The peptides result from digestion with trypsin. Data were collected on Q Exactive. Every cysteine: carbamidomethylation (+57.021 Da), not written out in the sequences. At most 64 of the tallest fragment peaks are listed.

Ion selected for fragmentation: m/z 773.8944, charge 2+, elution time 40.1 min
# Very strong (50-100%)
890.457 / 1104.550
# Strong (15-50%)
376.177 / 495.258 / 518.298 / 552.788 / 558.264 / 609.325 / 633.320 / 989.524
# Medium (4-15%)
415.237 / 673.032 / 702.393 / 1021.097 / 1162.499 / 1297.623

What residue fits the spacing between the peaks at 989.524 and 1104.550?
A residue mass of 115.027, that of aspartate (D), matches the observed gap of 115.026.

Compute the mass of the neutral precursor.
1545.774 Da, found by subtracting 1.00728 from the m/z and multiplying the difference by 2.

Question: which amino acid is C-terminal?
Arginine [R].

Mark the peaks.
y8^2	495.26
y4	518.30
y9^2	552.79
b5	558.26
y10^2	609.33
y5	633.32
y7	890.46
y8	989.52
y9	1104.55

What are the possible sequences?
  (pyro)-QAFLDVEKDLTER (confidence 99%)

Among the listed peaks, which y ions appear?
y4, y5, y7, y8, y9 and y10.

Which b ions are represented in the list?
b5.

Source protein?
ATP-dependent DNA helicase At3g02060, chloroplastic (At3g02060, F4JFJ3), residues 276 to 288 (not unique: other genes encoding it, 2).

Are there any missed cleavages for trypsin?
The chain stayed uncut after K8, which makes 1.